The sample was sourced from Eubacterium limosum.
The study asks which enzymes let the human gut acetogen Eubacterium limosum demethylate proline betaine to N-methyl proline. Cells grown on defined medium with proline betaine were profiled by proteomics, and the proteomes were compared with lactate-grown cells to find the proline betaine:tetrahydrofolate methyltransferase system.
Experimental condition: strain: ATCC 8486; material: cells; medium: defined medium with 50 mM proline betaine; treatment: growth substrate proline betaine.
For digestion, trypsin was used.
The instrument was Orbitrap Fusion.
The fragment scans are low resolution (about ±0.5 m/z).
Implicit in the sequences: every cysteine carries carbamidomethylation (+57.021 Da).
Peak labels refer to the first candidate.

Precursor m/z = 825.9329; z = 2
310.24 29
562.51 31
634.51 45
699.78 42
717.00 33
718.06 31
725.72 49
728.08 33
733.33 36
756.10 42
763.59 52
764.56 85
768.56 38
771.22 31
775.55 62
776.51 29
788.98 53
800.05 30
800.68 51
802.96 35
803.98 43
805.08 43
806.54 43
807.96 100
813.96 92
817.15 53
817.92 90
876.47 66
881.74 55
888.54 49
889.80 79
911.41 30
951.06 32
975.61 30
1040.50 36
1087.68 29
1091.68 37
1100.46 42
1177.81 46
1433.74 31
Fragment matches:
y6 634.51
y7 +E 763.59
y8 +L 876.47
y9 +V 975.61
y11 +SD 1177.81
y14 2+ +LAA 717.00
b8 775.55
b9 +L 888.54
b14 1433.74
prec-H2O 2+ 817.15
b8 iso1 776.51
Sequence: AFLAASDVLETVESAK, 0.90
Chemical formula: C73H119N17O26
Theoretical neutral mass: 1649.8512 Da
Error: +0.0 ppm
Intensity explained: 27%
Bond coverage: 7 of 15
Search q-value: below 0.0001
Neutral mass: 1649.851 Da
Order not shown by the fragments: A1-F2, L3-A5, S6-D7, T11-S14, A15-K16